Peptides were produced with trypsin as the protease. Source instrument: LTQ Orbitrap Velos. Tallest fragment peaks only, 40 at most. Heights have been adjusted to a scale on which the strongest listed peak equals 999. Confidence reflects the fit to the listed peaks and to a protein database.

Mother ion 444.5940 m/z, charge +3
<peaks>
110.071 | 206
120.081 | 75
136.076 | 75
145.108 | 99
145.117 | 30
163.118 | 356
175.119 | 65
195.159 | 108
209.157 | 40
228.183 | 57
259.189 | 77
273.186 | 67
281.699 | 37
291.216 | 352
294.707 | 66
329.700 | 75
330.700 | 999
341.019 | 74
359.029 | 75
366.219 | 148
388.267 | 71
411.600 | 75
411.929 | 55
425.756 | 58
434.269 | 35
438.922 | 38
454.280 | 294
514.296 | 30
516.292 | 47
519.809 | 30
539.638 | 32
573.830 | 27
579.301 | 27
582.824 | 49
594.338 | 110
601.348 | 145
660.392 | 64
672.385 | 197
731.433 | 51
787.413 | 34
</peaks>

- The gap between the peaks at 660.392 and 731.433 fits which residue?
  Observed 71.041, residue mass 71.037, matched to alanine (A).

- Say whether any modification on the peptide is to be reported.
  Yes, the peptide bears an iTRAQ 4-plex tag on the N-terminus, an iTRAQ 4-plex tag on K1 and an iTRAQ 4-plex tag on K7.

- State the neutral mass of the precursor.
  Using (m/z − 1.00728) × 3, the mass is 1330.760 Da.

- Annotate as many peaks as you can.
  y1 at 291.216; y2 at 454.280; y3 at 601.348; y4 at 672.385; y5 at 787.413; b1^2+ at 209.157; b2^2+ at 273.186; b3 at 660.392; b3^2+ at 330.700; b4 at 731.433; b4^2+ at 366.219; prec-NH3^3+ at 438.922; F immonium at 120.081; Y immonium at 136.076

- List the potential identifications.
  (itraq4)-K(itraq4)QDAFYK(itraq4) (prob. 99%)

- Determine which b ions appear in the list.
  b1, b2, b3 and b4.

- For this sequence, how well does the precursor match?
  Theory gives m/z 444.5943; the error is then -0.7 ppm.

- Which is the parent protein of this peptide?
  MICOS complex subunit MIC19 (CHCHD3, Q9NX63), residues 136 to 142.

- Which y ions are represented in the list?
  y1, y2, y3, y4 and y5.